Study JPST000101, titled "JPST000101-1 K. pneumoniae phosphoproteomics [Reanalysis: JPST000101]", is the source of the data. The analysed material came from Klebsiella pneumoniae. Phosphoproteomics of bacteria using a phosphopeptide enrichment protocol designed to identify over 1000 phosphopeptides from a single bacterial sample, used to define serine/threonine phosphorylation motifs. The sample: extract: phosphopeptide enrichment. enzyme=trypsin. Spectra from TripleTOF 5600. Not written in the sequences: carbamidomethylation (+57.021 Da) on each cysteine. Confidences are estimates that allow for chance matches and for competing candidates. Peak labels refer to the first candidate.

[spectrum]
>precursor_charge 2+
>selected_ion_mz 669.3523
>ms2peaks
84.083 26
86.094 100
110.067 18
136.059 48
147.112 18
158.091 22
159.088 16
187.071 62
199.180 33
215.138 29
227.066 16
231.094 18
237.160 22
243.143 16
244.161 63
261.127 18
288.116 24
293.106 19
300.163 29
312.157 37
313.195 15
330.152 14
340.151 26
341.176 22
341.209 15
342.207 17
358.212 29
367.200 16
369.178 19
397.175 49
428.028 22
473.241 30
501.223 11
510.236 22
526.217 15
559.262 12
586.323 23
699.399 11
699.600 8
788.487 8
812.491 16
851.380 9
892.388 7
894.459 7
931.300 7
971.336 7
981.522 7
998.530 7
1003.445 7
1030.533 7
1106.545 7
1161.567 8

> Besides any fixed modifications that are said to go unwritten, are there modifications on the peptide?
Yes, namely cyclisation to pyroglutamate on the N-terminus.

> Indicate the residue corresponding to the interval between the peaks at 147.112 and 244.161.
The interval measures 97.049 and matches proline (P), residue mass 97.053.

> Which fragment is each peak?
147.11 [y1+ +K], 244.16 [y2+ +P], 358.21 [y3+ +N], 473.24 [y4+ +D], 586.32 [y5+ +I], 699.40 [y6+ +L], 812.49 [y7+ +I], 227.07 [b2+ +(pyro)-QD], 340.15 [b3+ +I], 397.18 [b4+ +G], 526.22 [b5+ +E], 341.18 [y3-NH3+], 981.52 [y9-NH3+], 312.16 [a3+], 369.18 [a4+], 187.07 [int GE], 86.09 [immonium L/I]

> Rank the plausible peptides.
(pyro)-QDIGEILIDNPK
Assignment confidence: 99%